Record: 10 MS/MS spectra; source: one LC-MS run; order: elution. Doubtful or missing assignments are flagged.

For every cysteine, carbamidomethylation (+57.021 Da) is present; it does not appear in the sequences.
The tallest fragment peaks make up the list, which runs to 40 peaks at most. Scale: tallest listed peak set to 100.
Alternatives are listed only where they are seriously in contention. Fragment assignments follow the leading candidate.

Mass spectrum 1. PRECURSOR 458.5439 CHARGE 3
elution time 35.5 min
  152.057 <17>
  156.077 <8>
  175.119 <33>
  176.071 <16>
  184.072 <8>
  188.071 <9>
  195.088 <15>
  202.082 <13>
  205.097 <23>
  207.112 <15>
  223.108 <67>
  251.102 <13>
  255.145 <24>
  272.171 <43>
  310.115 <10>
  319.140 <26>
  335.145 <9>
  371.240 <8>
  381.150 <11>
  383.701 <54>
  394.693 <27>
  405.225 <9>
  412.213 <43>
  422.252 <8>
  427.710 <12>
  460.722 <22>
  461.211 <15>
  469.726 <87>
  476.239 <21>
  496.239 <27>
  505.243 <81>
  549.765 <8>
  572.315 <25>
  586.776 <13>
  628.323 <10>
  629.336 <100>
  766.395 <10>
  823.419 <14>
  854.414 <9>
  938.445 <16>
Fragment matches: y1 (175.119) | b3-H2O (184.072) | int(GH) (195.088) | b3 (202.082) | int(SY-CO) (223.108) | int(SY) (251.102) | y2-NH3 (255.145) | y2 (272.171) | int(DGH) (310.115) | y3 (371.240) | int(ADGH) (381.150) | y7 2+ (383.701) | y8 2+ (412.213) | y9-H2O 2+ (460.722) | y9-NH3 2+ (461.211) | y9 2+ (469.726) | y10-H2O 2+ (496.239) | y10 2+ (505.243) | y5 (572.315) | y11 2+ (586.776) | y6 (629.336) | y7 (766.395) | y8 (823.419) | y9 (938.445)
Match: GGSYADGHGNSVPR [99%]
Molecular formula: C56H84N20O21

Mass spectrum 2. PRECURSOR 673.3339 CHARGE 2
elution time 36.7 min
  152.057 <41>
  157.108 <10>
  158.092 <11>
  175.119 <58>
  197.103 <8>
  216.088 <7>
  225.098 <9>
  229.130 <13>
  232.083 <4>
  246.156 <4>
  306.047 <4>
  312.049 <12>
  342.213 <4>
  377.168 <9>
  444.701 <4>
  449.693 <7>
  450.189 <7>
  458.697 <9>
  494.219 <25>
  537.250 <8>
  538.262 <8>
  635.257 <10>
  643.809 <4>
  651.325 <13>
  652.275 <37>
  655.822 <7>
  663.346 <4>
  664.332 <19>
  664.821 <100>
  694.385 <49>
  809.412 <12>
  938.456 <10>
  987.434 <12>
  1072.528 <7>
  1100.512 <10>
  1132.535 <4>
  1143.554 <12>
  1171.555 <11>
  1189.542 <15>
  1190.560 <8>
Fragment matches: y1-H2O (157.108) | y1-NH3 (158.092) | y1 (175.119) | b2-NH3 (197.103) | y2-NH3 (229.130) | y2 (246.156) | y3-NH3 (342.213) | b7 2+ (377.168) | b8-H2O 2+ (449.693) | b8-NH3 2+ (450.189) | b8 2+ (458.697) | b9 2+ (494.219) | b5 (537.250) | y9 2+ (538.262) | b6-NH3 (635.257) | b6 (652.275) | precursor-H2O 2+ (664.332) | precursor-NH3 2+ (664.821) | y6 (694.385) | y7 (809.412) | y8 (938.456) | b9 (987.434) | b10 (1100.512) | y10 (1132.535) | a11 (1143.554) | b11 (1171.555) | y11 (1189.542)
Match: RGGHEDTYALAR [99%]
Molecular formula: C56H88N20O19

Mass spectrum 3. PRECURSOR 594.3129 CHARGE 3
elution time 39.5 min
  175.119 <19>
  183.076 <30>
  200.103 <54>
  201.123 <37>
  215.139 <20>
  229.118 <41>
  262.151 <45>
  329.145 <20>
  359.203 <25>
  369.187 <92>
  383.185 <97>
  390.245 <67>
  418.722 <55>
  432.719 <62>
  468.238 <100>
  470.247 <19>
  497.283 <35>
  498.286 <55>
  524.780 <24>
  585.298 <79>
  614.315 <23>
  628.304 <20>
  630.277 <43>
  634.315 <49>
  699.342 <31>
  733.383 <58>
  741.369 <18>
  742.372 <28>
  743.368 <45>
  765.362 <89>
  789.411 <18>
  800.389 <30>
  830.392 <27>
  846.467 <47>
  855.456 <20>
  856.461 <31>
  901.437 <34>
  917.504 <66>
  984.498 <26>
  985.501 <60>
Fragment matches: int(VE-CO) (201.123) | a2 (215.139) | int(VE) (229.118) | b6 2+ (383.185) | y3 (390.245) | b7 2+ (432.719) | b8 2+ (468.238) | b9 2+ (524.780) | b5 (628.304) | y5 (634.315) | y6 (733.383) | b6 (765.362) | y7 (846.467) | y8 (917.504)
Match: LENRDHVALVEDSRK [99%]
Molecular formula: C74H125N25O26

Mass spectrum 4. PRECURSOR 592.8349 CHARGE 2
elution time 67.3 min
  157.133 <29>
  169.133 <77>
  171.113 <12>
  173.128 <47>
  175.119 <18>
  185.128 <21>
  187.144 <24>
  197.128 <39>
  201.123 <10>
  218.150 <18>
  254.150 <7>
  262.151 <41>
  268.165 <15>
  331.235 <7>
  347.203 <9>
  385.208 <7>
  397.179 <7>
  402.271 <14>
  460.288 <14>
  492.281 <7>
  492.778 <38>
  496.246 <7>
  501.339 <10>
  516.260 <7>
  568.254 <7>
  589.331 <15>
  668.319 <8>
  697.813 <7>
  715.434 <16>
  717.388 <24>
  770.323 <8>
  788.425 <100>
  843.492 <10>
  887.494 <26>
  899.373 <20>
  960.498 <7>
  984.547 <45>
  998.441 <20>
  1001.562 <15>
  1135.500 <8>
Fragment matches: int(PV-CO) (169.133) | int(VA) (171.113) | a2 (173.128) | y1 (175.119) | int(PV) (197.128) | b2 (201.123) | int(PVA) (268.165) | y3 (347.203) | y4 (460.288) | y9 2+ (492.778) | y5 (589.331) | y6 (717.388) | y7 (788.425) | y8 (887.494) | y9 (984.547)
Match: SIPVAQEIATR [99%]
Molecular formula: C51H89N15O17
Likely also present: LAGTQDVVAIAK/2 at m/z 593.34, with b2 (185.128) | y2 (218.150) | y3 (331.235) | y4 (402.271) | y5 (501.339) | y7 (715.434) | y8 (843.492) | y10 (1001.562)

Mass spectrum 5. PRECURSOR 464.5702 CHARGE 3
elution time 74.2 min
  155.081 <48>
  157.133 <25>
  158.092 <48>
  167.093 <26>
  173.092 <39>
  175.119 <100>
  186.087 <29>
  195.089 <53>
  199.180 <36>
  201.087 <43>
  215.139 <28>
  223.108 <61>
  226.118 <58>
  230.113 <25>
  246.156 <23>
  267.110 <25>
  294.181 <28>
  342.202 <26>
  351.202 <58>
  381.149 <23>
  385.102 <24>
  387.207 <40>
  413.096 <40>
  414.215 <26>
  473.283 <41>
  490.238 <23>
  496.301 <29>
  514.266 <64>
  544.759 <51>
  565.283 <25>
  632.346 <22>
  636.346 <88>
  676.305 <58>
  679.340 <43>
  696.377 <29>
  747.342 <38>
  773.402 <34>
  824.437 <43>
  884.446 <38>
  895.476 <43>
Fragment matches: a2 (173.092) | b2 (201.087) | y2 (294.181) | y3 (351.202) | int(GHAD) (381.149) | b5-H2O (490.238) | y4 (514.266) | b7-H2O (676.305) | b8-H2O (747.342) | y8 (884.446)
Match: EAIGHADALYGFK [90%]
Molecular formula: C64H94N16O19
Likely also present: ILDPQVVGEEHYQVAR/4 at m/z 463.99, with y1 (175.119) | y2 (246.156) | b3 (342.202) | y4 (473.283) | y5 (636.346) | y6 (773.402)

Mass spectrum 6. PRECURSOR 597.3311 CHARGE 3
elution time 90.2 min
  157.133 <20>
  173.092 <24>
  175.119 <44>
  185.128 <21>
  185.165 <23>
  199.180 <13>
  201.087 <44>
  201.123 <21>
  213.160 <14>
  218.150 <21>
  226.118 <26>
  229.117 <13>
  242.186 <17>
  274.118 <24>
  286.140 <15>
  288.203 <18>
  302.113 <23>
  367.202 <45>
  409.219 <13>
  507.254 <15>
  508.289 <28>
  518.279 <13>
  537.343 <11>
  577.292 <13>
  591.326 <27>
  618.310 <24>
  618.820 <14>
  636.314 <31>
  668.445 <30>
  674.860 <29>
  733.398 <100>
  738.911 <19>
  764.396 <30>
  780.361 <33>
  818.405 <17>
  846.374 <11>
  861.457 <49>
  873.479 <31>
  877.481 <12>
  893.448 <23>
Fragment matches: a2 (173.092) | b2 (201.087) | y2-NH3 (201.123) | y2 (218.150) | y5 (507.254) | y10 2+ (518.279) | b5-H2O (537.343) | precursor-H2O 3+ (591.326) | y13 2+ (674.860) | y14 2+ (738.911) | y7 (764.396) | y8 (877.481)
Match: EALKLAESALKESMAAK [99%]
Molecular formula: C77H136N20O26S
Likely also present: EFKVEANIGAPQVAYR/3 at m/z 597.98, with y1 (175.119) | y3 (409.219) | y4 (508.289) | y6 (733.398) | b7 (818.405) | y8 (861.457)

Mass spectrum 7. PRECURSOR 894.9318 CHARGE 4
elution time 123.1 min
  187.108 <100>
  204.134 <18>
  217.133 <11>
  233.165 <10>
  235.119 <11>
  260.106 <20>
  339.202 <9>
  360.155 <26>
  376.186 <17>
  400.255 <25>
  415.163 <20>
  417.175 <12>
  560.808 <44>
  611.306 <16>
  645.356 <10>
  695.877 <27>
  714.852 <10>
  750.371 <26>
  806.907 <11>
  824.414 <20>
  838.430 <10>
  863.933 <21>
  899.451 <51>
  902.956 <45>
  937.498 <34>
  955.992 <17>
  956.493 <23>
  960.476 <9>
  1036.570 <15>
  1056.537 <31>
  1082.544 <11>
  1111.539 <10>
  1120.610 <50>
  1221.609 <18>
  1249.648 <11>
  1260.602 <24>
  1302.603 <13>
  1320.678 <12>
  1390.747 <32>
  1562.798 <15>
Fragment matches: int(PLQ) (339.202) | int(PFD) (360.155) | int(DFL) (376.186) | int(DPMA) (415.163) | int(GPFD) (417.175) | y12 2+ (695.877) | b7-NH3 (750.371) | b8 (824.414) | y16 2+ (902.956) | b9 (937.498) | y17 2+ (960.476) | b10 (1036.570) | y12 (1390.747)
Match: VPLQEAEGIVCCGPFDPMADPAVNRPDFLYAK [60%]
Likely also present: VCLPHPEIFQVLEPGAHLLVNDGK/3 at m/z 894.81, with y2 (204.134) | b2 (260.106) | y6 (645.356) | y11 (1120.610) | b10 (1221.609) | y12 (1249.648) | b11 (1320.678) | b13 (1562.798)

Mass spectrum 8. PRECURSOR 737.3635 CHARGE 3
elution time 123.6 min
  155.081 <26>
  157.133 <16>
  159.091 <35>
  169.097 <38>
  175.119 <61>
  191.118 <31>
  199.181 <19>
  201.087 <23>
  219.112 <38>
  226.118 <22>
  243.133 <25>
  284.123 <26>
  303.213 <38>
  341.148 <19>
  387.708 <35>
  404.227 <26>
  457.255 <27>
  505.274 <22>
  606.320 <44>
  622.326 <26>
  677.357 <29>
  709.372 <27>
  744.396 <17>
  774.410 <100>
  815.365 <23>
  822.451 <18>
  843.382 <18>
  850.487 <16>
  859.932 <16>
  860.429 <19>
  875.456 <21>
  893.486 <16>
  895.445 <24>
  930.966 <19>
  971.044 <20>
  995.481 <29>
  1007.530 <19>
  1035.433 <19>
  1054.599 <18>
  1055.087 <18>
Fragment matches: y1 (175.119) | a2 (191.118) | b2 (219.112) | int(AGP) (226.118) | int(PDA) (284.123) | y2 (303.213) | int(AGPD) (341.148) | y5 (622.326) | y7 (822.451) | y8-H2O (875.456) | y8 (893.486) | y9 (1007.530)
Match: FAAGPDAIM[Oxidation]EAINASIGFDKR [90%]
Molecular formula: C97H152N26O31S
Likely also present: SNQELEAAIEAAWDARDSITPATTGATR/4 at m/z 737.11, with y4 (404.227) | y5 (505.274) | y6 (606.320) | y7 (677.357) | y8 (774.410) | b8 (843.382)

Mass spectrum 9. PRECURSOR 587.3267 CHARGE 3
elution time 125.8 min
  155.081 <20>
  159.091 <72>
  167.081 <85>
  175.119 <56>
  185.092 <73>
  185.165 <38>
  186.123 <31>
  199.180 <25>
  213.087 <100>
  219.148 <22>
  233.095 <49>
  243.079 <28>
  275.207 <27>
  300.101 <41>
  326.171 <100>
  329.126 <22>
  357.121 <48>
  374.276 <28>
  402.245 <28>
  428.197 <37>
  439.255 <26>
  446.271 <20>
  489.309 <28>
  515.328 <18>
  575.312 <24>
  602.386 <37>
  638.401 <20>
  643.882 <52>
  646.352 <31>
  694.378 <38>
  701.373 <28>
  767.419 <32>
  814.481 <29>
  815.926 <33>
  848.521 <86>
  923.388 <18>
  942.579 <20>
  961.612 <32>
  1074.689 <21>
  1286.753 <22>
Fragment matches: a2 (233.095) | b2-H2O (243.079) | y2 (275.207) | b3-H2O (300.101) | int(PDL) (326.171) | b4-H2O (357.121) | y3 (374.276) | int(PDLL) (439.255) | y4 (489.309) | y5 (602.386) | y11 2+ (643.882) | y7 (848.521) | y8 (961.612) | y9 (1074.689) | y11 (1286.753)
Match: EMGGVPDLLFVIDVKK [99%]
Molecular formula: C81H134N18O23S

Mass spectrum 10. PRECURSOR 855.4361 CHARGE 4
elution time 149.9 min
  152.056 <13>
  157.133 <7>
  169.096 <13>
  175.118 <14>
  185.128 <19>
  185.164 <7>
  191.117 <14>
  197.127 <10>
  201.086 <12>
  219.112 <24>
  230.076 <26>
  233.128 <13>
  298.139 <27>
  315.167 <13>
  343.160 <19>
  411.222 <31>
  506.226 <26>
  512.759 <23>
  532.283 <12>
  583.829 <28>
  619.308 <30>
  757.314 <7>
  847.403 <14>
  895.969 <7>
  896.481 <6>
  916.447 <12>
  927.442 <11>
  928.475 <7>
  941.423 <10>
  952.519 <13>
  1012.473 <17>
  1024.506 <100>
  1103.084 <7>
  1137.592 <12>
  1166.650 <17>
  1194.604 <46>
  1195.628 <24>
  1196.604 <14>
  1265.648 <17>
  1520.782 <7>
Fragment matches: int(IA-CO) (157.133) | int(PA) (169.096) | y1 (175.118) | int(IA) (185.128) | int(AF-CO) (191.117) | int(PV) (197.127) | int(AE) (201.086) | int(AF) (219.112) | b3 (230.076) | int(PAE) (298.139) | a4 (315.167) | b4 (343.160) | int(LPAE) (411.222) | b5 (506.226) | y8 2+ (512.759) | b6 (619.308) | b9 (916.447) | y7 (927.442) | y8 (1024.506) | y9 (1137.592) | y10 (1194.604) | y22 2+ (1195.628) | y11 (1265.648) | y14 (1520.782)
Match: DGGLYLPAEIPVMGQDEIAALAGLPYEEIAFR [90%]
Molecular formula: C156H240N36O48S

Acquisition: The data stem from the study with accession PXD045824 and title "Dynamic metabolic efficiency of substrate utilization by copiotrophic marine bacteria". Species listed for the study: Alteromonas macleodii and Ruegeria pomeroyi DSS-3. Two copiotrophic marine bacteria, Ruegeria pomeroyi DSS-3 and Alteromonas macleodii MIT1002, were grown in batch culture on glucose, acetate, or both at equal carbon equivalents. Growth, uptake, respiration and gene and protein expression were followed through the growth cycle to understand determinants of bacterial growth and carbon use efficiency. Proteomes of biological triplicates were measured by label-free LC-MS/MS. The protease used was trypsin. Instrument: Orbitrap Fusion.